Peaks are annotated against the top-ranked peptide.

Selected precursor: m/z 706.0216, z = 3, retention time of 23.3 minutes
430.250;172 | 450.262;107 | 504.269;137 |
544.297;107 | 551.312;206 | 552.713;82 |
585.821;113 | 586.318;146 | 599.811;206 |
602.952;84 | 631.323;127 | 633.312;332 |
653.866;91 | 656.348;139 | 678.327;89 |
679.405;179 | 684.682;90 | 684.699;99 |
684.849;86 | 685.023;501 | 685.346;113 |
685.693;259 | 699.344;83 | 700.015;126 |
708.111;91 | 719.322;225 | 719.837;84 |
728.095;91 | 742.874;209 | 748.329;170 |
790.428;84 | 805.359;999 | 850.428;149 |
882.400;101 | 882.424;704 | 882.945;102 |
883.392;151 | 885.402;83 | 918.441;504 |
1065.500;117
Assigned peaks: b4 at 450.262 | y4 at 504.269 | b5 at 551.312 | b10^2+ at 599.811 | y5 at 633.312 | b11^2+ at 656.348 | b6 at 679.405 | int. PTKPM[+15.9949]Q at 699.344 | p-H2O^3+ at 700.015 | y12^2+ at 719.322 | y7 at 805.359 | y15-CH4SO^2+ at 850.428 | y15^2+ at 882.424 | y8 at 918.441 | y9 at 1065.500
Likeliest peptide: [-18.0106]-ELKPTKPM[+15.9949]QFLGDEETVR
Confidence in the match: 40%

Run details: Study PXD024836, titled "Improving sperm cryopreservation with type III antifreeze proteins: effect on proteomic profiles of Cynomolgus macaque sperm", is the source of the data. Sample conditions: organism: Macaca fascicularis; material: sperm. The proteins underwent trypsin digestion. For these measurements the instrument was timsTOF Pro.